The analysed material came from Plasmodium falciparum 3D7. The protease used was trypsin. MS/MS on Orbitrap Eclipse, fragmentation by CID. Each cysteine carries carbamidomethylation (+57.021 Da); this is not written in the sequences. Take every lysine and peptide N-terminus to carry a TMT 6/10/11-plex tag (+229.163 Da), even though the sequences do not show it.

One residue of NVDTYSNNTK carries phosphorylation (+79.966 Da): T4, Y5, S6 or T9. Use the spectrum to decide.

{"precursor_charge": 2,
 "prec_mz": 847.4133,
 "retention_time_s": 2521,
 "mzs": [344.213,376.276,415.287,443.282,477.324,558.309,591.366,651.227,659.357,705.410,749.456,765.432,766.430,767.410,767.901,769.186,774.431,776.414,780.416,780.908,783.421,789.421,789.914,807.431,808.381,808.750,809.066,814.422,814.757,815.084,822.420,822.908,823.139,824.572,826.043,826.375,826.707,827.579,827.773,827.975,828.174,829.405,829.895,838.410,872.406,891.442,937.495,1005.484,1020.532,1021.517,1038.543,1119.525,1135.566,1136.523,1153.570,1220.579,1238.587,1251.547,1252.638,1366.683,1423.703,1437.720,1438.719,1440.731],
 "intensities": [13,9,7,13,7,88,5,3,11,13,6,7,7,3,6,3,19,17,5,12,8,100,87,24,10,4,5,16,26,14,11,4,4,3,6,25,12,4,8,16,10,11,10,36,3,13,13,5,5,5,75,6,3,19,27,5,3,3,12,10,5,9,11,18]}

The residue carrying it is S6: NVDTYS(+79.97)NNTK. Ion evidence (b5+ at 822.420 and y5+ at 872.406) fits S6, not Y5. The signal assigned to b4+ at 659.357, b5+ at 822.420 and y5+ at 872.406 is compatible with S6 and not with T4. Modification at S6 explains y2+ at 477.324, y3+ at 591.366 and y4+ at 705.410; modification at T9 does not.

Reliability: 99%
Matched peaks: [(344.213, "b1+"), (376.276, "y1+"), (415.287, "a2+"), (443.282, "b2+"), (477.324, "y2+"), (558.309, "b3+"), (591.366, "y3+"), (659.357, "b4+"), (705.410, "y4+"), (774.431, "y5-H3PO4+"), (822.420, "b5+"), (838.410, "precursor-H2O++"), (872.406, "y5+"), (891.442, "b6-H3PO4+"), (937.495, "y6-H3PO4+"), (1005.484, "b7-H3PO4+"), (1038.543, "y7-H3PO4+"), (1119.525, "b8-H3PO4+"), (1136.523, "y7+"), (1153.570, "y8-H3PO4+"), (1220.579, "b9-H3PO4+"), (1251.547, "y8+"), (1252.638, "y9-H3PO4+")]